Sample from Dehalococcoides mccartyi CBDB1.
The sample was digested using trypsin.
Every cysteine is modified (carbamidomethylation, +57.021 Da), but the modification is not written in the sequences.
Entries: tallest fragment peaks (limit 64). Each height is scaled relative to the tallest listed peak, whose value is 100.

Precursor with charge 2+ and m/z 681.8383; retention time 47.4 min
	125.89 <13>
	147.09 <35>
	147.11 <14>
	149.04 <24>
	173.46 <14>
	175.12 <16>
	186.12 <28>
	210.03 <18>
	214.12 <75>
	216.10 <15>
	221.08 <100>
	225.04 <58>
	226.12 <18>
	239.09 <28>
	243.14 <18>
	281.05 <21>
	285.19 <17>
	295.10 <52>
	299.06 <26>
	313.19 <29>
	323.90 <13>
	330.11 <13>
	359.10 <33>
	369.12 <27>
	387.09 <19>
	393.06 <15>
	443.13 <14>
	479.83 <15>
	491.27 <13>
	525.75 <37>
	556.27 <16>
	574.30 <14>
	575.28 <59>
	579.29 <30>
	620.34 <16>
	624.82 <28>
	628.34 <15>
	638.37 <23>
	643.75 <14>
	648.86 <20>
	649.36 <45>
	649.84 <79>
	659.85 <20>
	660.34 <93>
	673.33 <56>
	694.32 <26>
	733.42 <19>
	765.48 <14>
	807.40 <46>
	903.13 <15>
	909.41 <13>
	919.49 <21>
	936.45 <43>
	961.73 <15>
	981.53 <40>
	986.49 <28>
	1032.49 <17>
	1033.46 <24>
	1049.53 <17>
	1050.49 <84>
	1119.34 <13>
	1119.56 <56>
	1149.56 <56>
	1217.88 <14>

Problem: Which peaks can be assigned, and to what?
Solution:
y1 +K 147.11
y4 +EM(ox)R 579.29
y5 +D 694.32
y6 +I 807.40
y7 +E 936.45
y8 +N 1050.49
y8^2+ 525.75
y9 +V 1149.56
y9^2+ 575.28
y10^2+ +V 624.82
b2 +(carb)-AV 214.12
b3 +V 313.19
b5 +NE 556.27
y8-CH4SO 986.49
y8-H2O 1032.49
y8-NH3 1033.46
a2 186.12
a3 285.19
precursor-CH4SO^2+ 649.84
precursor-NH3^2+ 673.33

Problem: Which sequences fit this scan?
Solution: (carb)-AVVNEIDEM(ox)RK (very likely)

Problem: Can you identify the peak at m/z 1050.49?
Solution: m/z 1050.49 is identified as y8, representing the last 8 residues (NEIDEMRK), charge 1+.